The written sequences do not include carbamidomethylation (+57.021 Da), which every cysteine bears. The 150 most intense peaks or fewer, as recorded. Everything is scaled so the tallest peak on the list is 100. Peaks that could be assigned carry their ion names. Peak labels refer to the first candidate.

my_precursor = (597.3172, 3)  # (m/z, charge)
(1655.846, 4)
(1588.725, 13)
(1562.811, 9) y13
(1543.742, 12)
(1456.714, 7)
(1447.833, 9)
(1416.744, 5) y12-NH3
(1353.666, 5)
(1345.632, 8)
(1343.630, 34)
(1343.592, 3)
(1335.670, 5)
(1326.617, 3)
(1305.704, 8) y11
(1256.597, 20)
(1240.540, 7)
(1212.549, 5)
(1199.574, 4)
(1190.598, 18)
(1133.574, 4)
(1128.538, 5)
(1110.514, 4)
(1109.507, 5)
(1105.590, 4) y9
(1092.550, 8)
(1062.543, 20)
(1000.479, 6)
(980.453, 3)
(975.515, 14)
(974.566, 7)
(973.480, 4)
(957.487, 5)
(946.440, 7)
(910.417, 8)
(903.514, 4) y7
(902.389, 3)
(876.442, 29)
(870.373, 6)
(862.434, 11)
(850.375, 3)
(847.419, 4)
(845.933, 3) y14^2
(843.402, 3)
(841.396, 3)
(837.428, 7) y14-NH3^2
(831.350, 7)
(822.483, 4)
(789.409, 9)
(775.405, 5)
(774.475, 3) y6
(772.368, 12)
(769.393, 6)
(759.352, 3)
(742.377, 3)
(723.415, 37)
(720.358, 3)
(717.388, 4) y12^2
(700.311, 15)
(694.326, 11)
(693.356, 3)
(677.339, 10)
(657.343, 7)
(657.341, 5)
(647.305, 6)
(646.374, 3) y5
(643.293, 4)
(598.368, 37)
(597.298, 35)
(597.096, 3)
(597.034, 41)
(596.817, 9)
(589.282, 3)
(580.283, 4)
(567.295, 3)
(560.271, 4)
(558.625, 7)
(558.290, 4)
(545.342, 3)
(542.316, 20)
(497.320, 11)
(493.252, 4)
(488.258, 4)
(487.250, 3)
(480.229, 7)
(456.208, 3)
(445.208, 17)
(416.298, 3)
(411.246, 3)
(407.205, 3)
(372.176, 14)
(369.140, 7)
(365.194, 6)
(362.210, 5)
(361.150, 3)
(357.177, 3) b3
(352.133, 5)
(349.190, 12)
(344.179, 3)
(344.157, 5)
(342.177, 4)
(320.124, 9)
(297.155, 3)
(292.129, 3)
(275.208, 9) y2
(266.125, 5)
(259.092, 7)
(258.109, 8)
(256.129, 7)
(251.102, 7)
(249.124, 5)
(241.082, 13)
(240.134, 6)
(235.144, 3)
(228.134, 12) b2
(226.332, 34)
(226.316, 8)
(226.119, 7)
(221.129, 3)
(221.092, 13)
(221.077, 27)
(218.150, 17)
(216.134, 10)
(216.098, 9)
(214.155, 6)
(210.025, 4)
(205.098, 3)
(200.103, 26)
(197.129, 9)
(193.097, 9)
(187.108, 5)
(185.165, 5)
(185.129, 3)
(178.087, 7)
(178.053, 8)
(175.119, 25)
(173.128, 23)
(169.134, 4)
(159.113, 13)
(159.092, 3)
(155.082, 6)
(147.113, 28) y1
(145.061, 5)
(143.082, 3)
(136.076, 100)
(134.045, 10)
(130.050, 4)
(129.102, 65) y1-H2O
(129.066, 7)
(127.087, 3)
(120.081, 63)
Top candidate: VQEQLSMAEKELEKK - good
Monoisotopic mass: 1788.9292 Da; Precursor error: +0.3 ppm; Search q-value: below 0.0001; Residues whose order the peaks leave open: L5-S6, M7-A8, E11-E13
Likely also present: SKPVFSESLSD/2 at m/z 598.30, with y1 134.05, b2 216.13, y2 221.08, b8 862.43, b9 975.52, y9 980.45, b10 1062.54

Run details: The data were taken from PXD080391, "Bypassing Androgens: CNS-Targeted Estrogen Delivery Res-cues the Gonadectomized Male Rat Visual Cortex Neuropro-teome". Species: Rattus norvegicus. Sample conditions: strain: Brown Norway; material: visual cortex. Proteins were cut into peptides with trypsin. MS instrument: Orbitrap Exploris 480.